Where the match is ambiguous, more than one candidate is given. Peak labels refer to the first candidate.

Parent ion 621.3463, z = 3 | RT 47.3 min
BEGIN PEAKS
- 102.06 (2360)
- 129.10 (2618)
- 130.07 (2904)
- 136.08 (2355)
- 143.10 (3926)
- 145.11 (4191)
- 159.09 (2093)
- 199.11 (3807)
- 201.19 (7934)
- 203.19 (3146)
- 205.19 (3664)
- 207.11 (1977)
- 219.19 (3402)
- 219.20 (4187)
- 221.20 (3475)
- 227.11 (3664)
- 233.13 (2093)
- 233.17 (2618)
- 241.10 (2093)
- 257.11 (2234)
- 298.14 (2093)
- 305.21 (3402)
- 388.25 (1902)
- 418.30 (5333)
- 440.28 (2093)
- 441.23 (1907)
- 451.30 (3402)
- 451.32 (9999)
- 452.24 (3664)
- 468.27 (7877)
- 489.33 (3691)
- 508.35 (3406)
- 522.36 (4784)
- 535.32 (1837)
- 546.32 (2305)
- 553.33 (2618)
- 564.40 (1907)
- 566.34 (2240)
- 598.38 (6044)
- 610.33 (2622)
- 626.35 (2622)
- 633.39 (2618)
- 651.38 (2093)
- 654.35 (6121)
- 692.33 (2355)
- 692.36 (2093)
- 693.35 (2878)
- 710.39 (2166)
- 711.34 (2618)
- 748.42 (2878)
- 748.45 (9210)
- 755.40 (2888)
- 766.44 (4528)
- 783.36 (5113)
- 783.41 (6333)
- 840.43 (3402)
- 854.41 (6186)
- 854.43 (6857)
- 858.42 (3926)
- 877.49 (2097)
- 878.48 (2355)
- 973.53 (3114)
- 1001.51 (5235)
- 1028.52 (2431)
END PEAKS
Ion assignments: 451.32 [y1 +K(itraq8)], 522.36 [y2 +A], 748.45 [y4 +PE], 468.27 [b1 +(itraq8)-Y], 654.35 [b2 +W], 783.41 [b3 +E], 854.43 [b4 +A], 1001.51 [b5 +F], 633.39 [y3-H2O], 440.28 [a1], 626.35 [a2], 755.40 [a3], 102.06 [immonium E], 136.08 [immonium Y], 159.09 [immonium W]
Candidate peptides:
1) (itraq8)-YWEAFLPEAK(itraq8) (confidence 0.99)
PTMs: an iTRAQ 8-plex tag on the N-terminus and an iTRAQ 8-plex tag on K10
Share of listed intensity explained: 32%
Cleavages seen: 8 of 9
Observed mass: 1861.017 Da
Residues whose order the peaks leave open: P7-E8

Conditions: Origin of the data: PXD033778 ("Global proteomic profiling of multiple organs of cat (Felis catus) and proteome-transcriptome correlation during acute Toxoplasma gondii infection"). Taxonomy: Felis catus. Digestion enzyme: trypsin. Instrument: TripleTOF 5600.